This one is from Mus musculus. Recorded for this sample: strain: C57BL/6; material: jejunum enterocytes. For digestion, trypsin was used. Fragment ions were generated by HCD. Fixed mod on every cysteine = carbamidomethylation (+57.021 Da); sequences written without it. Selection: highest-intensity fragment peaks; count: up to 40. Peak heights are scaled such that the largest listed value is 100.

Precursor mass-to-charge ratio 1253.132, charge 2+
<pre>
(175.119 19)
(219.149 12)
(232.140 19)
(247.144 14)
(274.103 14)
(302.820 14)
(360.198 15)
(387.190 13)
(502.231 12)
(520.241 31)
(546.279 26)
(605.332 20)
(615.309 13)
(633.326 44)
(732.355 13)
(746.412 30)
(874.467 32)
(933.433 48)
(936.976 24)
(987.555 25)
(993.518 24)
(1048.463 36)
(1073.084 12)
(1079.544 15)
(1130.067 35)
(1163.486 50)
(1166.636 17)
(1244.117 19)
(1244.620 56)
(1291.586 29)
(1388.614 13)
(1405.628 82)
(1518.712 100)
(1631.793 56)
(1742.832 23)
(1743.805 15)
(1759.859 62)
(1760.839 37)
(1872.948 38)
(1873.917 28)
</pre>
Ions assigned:
y1 175.119
a2 219.149
y2 232.140
b2 247.144
TGD internal 274.103
y3 360.198
TGDI internal 387.190
b5-H2O 502.231
b5 520.241
y4 546.279
a6 605.332
b6-H2O 615.309
b6 633.326
y5 732.355
b7 746.412
b8 874.467
y7 933.433
y15++ 936.976
b9 987.555
y16++ 993.518
y8 1048.463
y18++ 1079.544
y19++ 1130.067
y9 1163.486
p-H2O++ 1244.117
p-NH3++ 1244.620
y10 1291.586
y11-NH3 1388.614
y11 1405.628
y12 1518.712
y13 1631.793
y14-NH3 1742.832
y14 1759.859
y15 1872.948
First choice: FVTGDIIQIINKDDSNWWQGR
Probability correct: 99%
Modified residues: none
Molecular formula: C113H169N31O34
Theoretical neutral mass: 2504.2448 Da
Share of listed intensity explained: 90%
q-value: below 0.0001
Organism: Mus musculus
Observed mass: 2504.249 Da